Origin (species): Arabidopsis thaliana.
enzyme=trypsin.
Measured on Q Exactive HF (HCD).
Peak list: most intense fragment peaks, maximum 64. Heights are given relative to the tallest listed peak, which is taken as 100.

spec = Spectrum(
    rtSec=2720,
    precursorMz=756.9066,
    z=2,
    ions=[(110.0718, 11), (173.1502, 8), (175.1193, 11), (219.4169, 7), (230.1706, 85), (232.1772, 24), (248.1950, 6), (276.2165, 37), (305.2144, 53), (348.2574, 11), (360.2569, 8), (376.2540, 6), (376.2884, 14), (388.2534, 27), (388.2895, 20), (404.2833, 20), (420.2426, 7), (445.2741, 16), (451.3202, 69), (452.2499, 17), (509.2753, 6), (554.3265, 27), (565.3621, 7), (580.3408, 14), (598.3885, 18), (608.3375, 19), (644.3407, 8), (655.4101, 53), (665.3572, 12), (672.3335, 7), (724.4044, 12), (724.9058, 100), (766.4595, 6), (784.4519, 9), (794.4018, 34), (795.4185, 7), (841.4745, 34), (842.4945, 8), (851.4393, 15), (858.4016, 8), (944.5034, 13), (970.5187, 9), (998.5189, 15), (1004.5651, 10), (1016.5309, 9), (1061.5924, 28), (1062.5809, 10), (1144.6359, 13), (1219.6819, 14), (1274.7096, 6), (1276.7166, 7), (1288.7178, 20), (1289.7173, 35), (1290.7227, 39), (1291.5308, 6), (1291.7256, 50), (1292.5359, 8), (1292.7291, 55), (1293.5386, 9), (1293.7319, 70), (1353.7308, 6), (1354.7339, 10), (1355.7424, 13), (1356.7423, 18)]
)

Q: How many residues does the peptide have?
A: 8 amino acid residues.

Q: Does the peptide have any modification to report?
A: Yes. On the peptide: a TMTpro tag on the N-terminus, oxidation on M1 and a TMTpro tag on K8.

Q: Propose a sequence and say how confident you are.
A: (tmtpro)-M(ox)GYGEGFK(tmtpro)
Estimated probability: 99%

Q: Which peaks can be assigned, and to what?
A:
305.2144  cleaved tag
445.2741  b(2)-CH4SO
451.3202  y(1)
452.2499  b(1)
509.2753  b(2)
598.3885  y(2)
608.3375  b(3)-CH4SO
644.3407  a(3)
655.4101  y(3)
665.3572  b(4)-CH4SO
672.3335  b(3)
724.9058  precursor-CH4SO++
784.4519  y(4)
794.4018  b(5)-CH4SO
841.4745  y(5)
858.4016  b(5)

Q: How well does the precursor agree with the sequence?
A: The m/z should be 756.9042 in theory, so the error is +3.1 ppm.